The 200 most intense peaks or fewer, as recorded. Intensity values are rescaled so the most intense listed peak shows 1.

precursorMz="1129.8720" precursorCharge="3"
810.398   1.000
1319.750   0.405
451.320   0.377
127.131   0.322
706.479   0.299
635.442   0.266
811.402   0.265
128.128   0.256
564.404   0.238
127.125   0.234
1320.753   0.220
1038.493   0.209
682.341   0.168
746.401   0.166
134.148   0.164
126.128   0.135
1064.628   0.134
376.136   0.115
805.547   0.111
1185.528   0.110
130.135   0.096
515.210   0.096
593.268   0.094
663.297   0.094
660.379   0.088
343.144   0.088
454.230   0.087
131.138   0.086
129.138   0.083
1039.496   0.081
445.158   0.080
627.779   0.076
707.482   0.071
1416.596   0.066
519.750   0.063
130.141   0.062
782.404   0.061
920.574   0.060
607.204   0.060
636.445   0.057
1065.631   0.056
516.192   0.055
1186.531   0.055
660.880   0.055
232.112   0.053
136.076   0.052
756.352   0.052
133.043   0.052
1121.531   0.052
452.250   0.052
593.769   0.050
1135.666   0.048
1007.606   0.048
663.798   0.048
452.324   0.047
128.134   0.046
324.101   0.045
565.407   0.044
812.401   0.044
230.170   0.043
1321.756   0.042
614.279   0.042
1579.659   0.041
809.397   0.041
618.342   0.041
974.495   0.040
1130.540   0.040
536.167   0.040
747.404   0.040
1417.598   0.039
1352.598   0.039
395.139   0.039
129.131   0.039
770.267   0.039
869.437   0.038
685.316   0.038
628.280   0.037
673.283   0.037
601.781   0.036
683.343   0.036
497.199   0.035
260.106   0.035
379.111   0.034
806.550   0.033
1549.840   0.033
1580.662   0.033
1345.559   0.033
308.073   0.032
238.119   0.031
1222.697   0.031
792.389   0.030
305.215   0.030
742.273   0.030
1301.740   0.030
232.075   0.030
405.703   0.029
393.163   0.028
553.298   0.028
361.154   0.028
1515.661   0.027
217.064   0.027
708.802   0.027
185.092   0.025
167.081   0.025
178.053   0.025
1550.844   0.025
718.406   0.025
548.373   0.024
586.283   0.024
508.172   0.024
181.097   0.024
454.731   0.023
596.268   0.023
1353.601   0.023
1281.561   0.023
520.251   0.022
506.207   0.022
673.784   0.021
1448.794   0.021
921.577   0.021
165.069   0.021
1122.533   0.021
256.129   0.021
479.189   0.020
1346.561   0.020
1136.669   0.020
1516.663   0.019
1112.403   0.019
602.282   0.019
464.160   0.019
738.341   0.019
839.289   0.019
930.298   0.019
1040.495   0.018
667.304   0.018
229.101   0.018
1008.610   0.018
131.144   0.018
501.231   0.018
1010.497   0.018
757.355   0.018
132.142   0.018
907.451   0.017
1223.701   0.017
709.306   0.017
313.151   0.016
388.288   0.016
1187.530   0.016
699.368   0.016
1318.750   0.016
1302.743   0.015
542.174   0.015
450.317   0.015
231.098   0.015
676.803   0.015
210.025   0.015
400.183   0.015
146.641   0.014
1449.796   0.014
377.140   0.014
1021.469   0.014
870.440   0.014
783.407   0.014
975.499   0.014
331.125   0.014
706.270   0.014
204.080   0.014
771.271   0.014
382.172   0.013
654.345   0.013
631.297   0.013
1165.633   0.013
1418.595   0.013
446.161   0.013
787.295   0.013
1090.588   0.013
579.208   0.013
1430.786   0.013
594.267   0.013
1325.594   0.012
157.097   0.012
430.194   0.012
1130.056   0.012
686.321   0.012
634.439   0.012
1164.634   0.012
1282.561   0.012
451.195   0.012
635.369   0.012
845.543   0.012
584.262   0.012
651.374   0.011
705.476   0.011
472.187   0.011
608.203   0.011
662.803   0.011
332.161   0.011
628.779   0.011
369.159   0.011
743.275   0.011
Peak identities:
451.320: y(1) +K(+304.21)
564.404: y(2) +I
635.442: y(3) +A
706.479: y(4) +A
805.547: y(5) +V
920.574: y(6) +D
1007.606: y(7) +S
1064.628: y(8) +G
1135.666: y(9) +A
1222.697: y(10) +S
1319.750: y(11) +P
660.379: y(11)^2
1448.794: y(12) +E
1549.840: y(13) +T
452.250: b(1) +(+304.21)-M(+15.99)
553.298: b(2) +T
682.341: b(3) +E
810.398: b(4) +Q
907.451: b(5) +P
1038.493: b(6) +M
1185.528: b(7) +M(+15.99)
1345.559: b(8) +C(+57.02)
1416.596: b(9) +A
1579.659: b(10) +Y
1301.740: y(11)-H2O
651.374: y(11)-H2O^2
1430.786: y(12)-H2O
618.342: b(3)-CH4SO
746.401: b(4)-CH4SO
792.389: b(4)-H2O
974.495: b(6)-CH4SO
1021.469: b(6)-NH3
1121.531: b(7)-CH4SO
1281.561: b(8)-CH4SO
1352.598: b(9)-CH4SO
1515.661: b(10)-CH4SO
654.345: a(3)
782.404: a(4)
1010.497: a(6)
157.097: int. PS-CO
167.081: int. PS-H2O
185.092: int. PS
204.080: int. C(+57.02)A-CO
229.101: int. PM
231.098: int. TE
232.075: int. C(+57.02)A
232.112: int. C(+57.02)V-CO
238.119: int. PSA-H2O
256.129: int. PSA
260.106: int. C(+57.02)V
308.073: int. M(+15.99)C(+57.02)
313.151: int. PSAG
324.101: int. YC(+57.02)
331.125: int. AGSD
343.144: int. C(+57.02)VT-H2O
361.154: int. C(+57.02)VT
376.136: int. PMM(+15.99)
379.111: int. M(+15.99)C(+57.02)A
395.139: int. C(+57.02)AY
400.183: int. PSAGS
515.210: int. PSAGSD
536.167: int. PMM(+15.99)C(+57.02)
542.174: int. M(+15.99)C(+57.02)AY
607.204: int. PMM(+15.99)C(+57.02)A
770.267: int. PMM(+15.99)C(+57.02)AY
133.043: imm. C(cam)
136.076: imm. Y
305.215: tag ion
126.128: tag reporter
127.125: tag reporter
127.131: tag reporter
128.128: tag reporter
128.134: tag reporter
129.131: tag reporter
129.138: tag reporter
130.135: tag reporter
130.141: tag reporter
131.138: tag reporter
131.144: tag reporter
132.142: tag reporter
134.148: tag reporter
377.140: int. PMM(+15.99) iso1
452.324: y(1) iso1
565.407: y(2) iso1
608.203: int. PMM(+15.99)C(+57.02)A iso1
636.445: y(3) iso1
660.880: y(11)^2 iso1
683.343: b(3) iso1
707.482: y(4) iso1
747.404: b(4)-CH4SO iso1
771.271: int. PMM(+15.99)C(+57.02)AY iso1
783.407: a(4) iso1
806.550: y(5) iso1
811.402: b(4) iso1
812.401: b(4) iso2
921.577: y(6) iso1
975.499: b(6)-CH4SO iso1
1008.610: y(7) iso1
1039.496: b(6) iso1
1040.495: b(6) iso2
1065.631: y(8) iso1
1122.533: b(7)-CH4SO iso1
1136.669: y(9) iso1
1186.531: b(7) iso1
1187.530: b(7) iso2
1223.701: y(10) iso1
1282.561: b(8)-CH4SO iso1
1302.743: y(11)-H2O iso1
1320.753: y(11) iso1
1321.756: y(11) iso2
1346.561: b(8) iso1
1353.601: b(9)-CH4SO iso1
1417.598: b(9) iso1
1418.595: b(9) iso2
1449.796: y(12) iso1
1516.663: b(10)-CH4SO iso1
1550.844: y(13) iso1
1580.662: b(10) iso1
Proposed sequence: (+304.21)-M(+15.99)TEQPMM(+15.99)C(+57.02)AYC(+57.02)VTEPSAGSDVAAIK(+304.21), probability 99%
Modifications: a TMTpro tag on the N-terminus, oxidation on M1, oxidation on M7, carbamidomethylation on C8, carbamidomethylation on C11 and a TMTpro tag on K25 | Formula: C129[13C]14H233N31[15N]4O48S5 | Error: +3.5 ppm | Share of listed intensity explained: 80% | Backbone bonds with an ion: 23 of 24 | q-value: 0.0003 | From protein: Medium-chain specific acyl-CoA dehydrogenase, mitochondrial (Acadm, P45952) | Organism: Mus musculus | Observed mass: 3386.594 Da | Order not shown by the fragments: C11-V12

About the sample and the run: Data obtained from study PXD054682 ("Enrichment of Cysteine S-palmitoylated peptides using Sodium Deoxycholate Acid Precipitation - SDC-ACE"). Species in the dataset: Acyrthosiphon pisum and Mus musculus. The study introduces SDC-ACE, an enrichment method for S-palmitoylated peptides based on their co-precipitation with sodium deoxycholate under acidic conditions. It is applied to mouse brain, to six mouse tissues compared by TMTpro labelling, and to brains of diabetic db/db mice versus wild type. Conditions of this sample: material: tissue membrane protein fraction (pooled TMT mix of six tissues); tmt channels: kidney, heart, brain, liver, brown adipose tissue, white adipose tissue (2 replicates each), tissue mixture; extract: SDC-ACE enriched de-palmitoylated peptides; method: TMTpro labelling, high pH RP fractionation, Orbitrap Exploris 480, HCD; fraction: high pH fraction 05. Proteolysis was carried out with trypsin. Fragmentation by HCD.